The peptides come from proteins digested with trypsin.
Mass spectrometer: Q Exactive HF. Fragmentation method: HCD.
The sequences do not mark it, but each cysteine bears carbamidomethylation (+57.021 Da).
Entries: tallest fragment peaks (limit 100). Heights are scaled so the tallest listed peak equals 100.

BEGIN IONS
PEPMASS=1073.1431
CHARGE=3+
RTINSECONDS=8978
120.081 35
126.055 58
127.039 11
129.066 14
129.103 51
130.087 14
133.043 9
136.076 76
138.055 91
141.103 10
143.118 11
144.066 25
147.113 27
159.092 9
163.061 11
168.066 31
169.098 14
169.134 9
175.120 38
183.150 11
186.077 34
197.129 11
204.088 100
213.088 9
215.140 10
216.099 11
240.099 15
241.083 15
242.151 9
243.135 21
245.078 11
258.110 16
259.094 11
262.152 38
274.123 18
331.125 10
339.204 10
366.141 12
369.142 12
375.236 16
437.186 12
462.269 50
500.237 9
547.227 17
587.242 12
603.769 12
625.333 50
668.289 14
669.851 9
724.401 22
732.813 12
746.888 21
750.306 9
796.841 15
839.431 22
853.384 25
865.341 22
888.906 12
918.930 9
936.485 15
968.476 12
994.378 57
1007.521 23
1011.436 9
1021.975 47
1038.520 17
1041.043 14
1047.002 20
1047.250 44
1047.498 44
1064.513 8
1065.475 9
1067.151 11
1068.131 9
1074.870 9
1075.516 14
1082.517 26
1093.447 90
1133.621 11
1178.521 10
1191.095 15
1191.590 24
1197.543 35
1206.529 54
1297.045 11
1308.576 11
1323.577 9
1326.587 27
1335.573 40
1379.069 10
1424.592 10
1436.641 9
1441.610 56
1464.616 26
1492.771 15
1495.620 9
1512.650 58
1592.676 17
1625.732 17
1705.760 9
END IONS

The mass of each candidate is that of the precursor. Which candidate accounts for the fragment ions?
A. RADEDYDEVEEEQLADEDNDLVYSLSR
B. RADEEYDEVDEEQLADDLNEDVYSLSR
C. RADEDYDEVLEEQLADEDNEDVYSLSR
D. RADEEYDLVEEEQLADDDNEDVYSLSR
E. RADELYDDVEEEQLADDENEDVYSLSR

Choice C (RADEDYDEVLEEQLADEDNEDVYSLSR). Matched b and y ions stand at 14 for A, 11 for B, 32 for C, 12 for D and 26 for E.

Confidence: 99%
Matched peaks: b9 at 1093.447, imm. Y at 136.076, y13 at 1512.650, b8 at 994.378, y12 at 1441.610, b10 at 1206.529, y5 at 625.333, y4 at 462.269, b11 at 1335.573, y2 at 262.152, y1 at 175.120, y10 at 1197.543, y11 at 1326.587, b12 at 1464.616, y9 at 1082.517, b14 2+ at 853.384, b7 at 865.341, y6 at 724.401, y7 at 839.431, internal LE at 243.135, b9 2+ at 547.227, b13 at 1592.676, y14 at 1625.732, y3 at 375.236, internal EQ at 258.110, internal EQ-H2O at 240.099, b13 2+ at 796.841, internal EE-H2O at 241.083, b11 2+ at 668.289, y8 at 968.476, b5 at 587.242, b10 2+ at 603.769, b12 2+ at 732.813, b15 2+ at 888.906, internal EE at 259.094, internal DE at 245.078, y11-H2O at 1308.576, b22 2+ at 1297.045, y12-NH3 at 1424.592, internal LE-CO at 215.140, internal LEEQ at 500.237, b6 at 750.306, b14 at 1705.760, internal QL at 242.151, y9-H2O at 1064.513